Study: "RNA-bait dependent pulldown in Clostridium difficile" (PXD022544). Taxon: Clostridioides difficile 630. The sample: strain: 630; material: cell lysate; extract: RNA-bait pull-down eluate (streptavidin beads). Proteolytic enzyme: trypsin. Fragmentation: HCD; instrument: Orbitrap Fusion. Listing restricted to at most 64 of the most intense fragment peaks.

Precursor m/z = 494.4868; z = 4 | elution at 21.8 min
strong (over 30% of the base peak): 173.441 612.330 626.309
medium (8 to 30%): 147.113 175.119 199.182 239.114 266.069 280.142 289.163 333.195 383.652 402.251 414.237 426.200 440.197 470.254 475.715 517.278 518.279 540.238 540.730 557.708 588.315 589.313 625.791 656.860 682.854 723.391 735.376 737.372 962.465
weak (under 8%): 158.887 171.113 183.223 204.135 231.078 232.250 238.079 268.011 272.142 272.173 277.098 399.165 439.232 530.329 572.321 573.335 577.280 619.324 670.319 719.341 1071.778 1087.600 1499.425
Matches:
* THEM[+15.9949]HNIAENGIAAHWK | confident, 99%
Modified residues: oxidation on M4; Chemical formula: C85H127N27O26S; Mass error: +0.7 ppm; Bond coverage: 9 of 16; Organism: Clostridioides difficile; Measured neutral mass: 1973.918 Da
Assigned peaks: y1 +K 147.11, y2 +W 333.20, y3 +H 470.25, y5 +AA 612.33, b2 +TH 239.11, b6 2+ 383.65, b7 2+ +I 440.20, b8 2+ +A 475.72, b9 2+ +E 540.24, int(AAH) 280.14